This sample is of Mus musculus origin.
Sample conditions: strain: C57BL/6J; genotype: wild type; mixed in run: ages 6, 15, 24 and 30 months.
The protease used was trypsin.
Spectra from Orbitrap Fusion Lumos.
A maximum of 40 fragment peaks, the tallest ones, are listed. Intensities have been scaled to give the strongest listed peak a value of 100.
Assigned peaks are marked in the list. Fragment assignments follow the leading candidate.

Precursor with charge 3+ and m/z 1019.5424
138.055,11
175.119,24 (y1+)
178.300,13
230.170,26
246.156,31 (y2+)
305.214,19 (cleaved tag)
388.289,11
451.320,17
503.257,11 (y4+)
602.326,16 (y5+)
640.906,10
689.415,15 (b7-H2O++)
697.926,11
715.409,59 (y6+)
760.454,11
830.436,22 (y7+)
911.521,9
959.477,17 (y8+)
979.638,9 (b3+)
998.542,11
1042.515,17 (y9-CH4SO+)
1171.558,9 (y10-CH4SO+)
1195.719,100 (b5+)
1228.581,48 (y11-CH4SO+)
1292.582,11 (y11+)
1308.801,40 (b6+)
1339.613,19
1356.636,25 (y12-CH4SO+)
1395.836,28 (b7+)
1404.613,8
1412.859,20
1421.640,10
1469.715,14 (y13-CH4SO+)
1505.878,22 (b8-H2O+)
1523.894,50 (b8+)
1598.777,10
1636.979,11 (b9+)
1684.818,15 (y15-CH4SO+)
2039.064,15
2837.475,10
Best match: [+304.2071]-K[+304.2071]LETDISQIQGEM[+15.9949]EDIVQEAR
Certainty: 0.99
Modifications: a TMTpro tag on the N-terminus, a TMTpro tag on K1 and oxidation on M13 | Formula: C117[13C]14H220N30[15N]4O46S | Matched intensity: 74% | Bond coverage: 14 of 20 | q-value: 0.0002 | Observed mass: 3055.605 Da | Stretches of unproven order: K1-E3, T4-D5, G11-M13, Q18-E19